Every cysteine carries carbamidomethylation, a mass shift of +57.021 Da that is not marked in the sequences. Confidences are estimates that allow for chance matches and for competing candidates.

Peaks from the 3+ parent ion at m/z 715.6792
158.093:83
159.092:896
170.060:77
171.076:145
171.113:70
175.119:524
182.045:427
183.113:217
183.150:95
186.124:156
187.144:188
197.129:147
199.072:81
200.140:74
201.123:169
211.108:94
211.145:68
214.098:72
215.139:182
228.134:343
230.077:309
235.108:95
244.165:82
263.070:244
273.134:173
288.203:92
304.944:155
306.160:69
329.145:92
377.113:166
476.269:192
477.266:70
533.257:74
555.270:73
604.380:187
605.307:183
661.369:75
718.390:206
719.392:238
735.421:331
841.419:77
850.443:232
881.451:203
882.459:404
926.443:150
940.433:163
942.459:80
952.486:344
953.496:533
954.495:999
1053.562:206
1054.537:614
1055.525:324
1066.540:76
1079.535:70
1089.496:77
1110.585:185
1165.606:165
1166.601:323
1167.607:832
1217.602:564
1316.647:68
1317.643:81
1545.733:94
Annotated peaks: 604.380: y5, 735.421: y6 +M, 850.443: y7 +D, 1054.537: y9 +GF, 1217.602: y10 +Y, 1545.733: y13 +DNV, 228.134: b2 +IN, 718.390: y6-NH3, 211.108: b2-NH3, 200.140: a2, 329.145: internal DNV, 159.092: immonium W
Likeliest peptide: INWWDNVYGFDMSTIRK
Reliability: 99%
Not ruled out: nothing close
PTMs: none | Formula: C99H141N25O27S | Precursor error: +0.4 ppm | Explained intensity: 26% | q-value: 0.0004 | Source protein: type I protein arginine methyltransferase (DPMN_001207, A0A9D4MKI6) | Order not fixed by the main ion series: I1-N2, D5-V7, G9-F10, S13-K17
Probably co-isolated: DM(+15.99)GGVAYLEGLMR/2 at m/z 714.34, with 175.119: y1, 263.070: b2, 306.160: y2, 377.113: b4, 476.269: y4, 605.307: y5, 881.451: y7, 1165.606: y11

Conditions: The sample originates from Dreissena polymorpha. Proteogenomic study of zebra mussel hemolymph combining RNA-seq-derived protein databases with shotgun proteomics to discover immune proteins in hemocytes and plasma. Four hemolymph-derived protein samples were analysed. Proteins run briefly into SDS-PAGE, excised as a single band, trypsin digested; peptides analysed by LC-MS/MS on a Q Exactive HF. The digestion used trypsin.